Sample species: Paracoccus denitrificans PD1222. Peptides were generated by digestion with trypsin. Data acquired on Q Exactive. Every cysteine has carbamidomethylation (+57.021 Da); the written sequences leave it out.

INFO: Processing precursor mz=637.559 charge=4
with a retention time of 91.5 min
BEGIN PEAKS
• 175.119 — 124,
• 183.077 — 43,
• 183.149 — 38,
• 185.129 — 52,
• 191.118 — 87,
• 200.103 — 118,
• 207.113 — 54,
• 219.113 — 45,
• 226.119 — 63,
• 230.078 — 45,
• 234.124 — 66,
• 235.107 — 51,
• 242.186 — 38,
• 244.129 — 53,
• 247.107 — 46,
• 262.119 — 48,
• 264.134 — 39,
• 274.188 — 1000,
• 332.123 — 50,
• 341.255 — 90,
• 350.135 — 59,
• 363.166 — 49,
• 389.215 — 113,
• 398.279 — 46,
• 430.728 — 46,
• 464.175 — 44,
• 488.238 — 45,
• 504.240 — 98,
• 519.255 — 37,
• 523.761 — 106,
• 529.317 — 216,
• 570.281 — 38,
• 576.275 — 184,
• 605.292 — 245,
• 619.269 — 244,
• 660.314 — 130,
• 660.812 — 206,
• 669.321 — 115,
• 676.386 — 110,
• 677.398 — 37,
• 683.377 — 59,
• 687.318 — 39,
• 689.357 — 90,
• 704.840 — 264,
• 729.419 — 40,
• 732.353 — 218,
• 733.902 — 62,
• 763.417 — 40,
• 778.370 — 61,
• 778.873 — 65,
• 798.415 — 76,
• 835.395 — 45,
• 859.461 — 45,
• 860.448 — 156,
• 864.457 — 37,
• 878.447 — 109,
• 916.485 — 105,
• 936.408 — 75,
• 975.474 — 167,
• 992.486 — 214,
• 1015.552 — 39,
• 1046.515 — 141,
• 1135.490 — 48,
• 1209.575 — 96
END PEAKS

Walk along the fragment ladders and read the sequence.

Neutral mass 2546.207 Da (precursor m/z 637.559, 4+).

y-ion ladder, read starting at the C-terminus, from H2O plus a proton (19.018):
y1 175.119: +156.101 = R
y2 274.188: +99.069 = V
y3 389.215: +115.027 = D
y4 504.240: +115.025 = D
y5 619.269: +115.029 = D
y6 732.353: +113.084 = L/I
y7 860.448: +128.095 = K
y8 975.474: +115.026 = D
y9 1046.515: +71.041 = A
y10 1209.575: +163.060 = Y
Remainder from the last y ion to MH+: 1337.64 = an open gap

The b series is read from the N-terminus and starts from a proton (1.007):
b2 242.186: +241.179 = a gap, perhaps K + L/I
b3 341.255: +99.069 = V
b4 398.279: +57.024 = G
b5 529.317: +131.038 = M
b6 676.386: +147.069 = F
b7 763.417: +87.031 = S
b8 878.447: +115.030 = D
b9 992.486: +114.039 = N

Across the two ladders, b 992.486 to the complement of y 1209.575: 346.16 = an open gap

What the steps support is <gap 241.179>VGMFSDN<gap 346.16>YADKLDDDVR; they leave the rest open. Mass does not tell L from I, so L stands for either.

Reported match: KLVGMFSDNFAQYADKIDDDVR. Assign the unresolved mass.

Gap 241.179 -> KL (241.179)
Gap 346.16 -> FAQ (346.164)
Total: 2546.211 Da calculated, 2546.207 Da from the precursor.

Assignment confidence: secure
Ion assignments:
mz,ion
175.119,y1
191.118,internal-FA-CO
200.103,internal-AQ
207.113,internal-FS-CO
219.113,internal-FA
230.078,internal-DN
234.124,internal-NF-CO
235.107,internal-FS
242.186,b2
244.129,internal-DK
262.119,internal-NF
274.188,y2
332.123,internal-FSD-H2O
341.255,b3
350.135,internal-FSD
363.166,internal-AQY
389.215,y3
398.279,b4
430.728,y7++
464.175,internal-FSDN
488.238,y8++
504.240,y4
519.255,y13+++
523.761,y9++
529.317,b5
570.281,b10++
605.292,y10++
619.269,y5
660.314,y11-H2O++
660.812,y11-H2O++ M+1
669.321,y11++
676.386,b6
704.840,y12++
732.353,y6
763.417,b7
778.370,y13++
778.873,y13++ M+1
835.395,y14++
860.448,y7
878.447,b8
975.474,y8
992.486,b9
1046.515,y9
1209.575,y10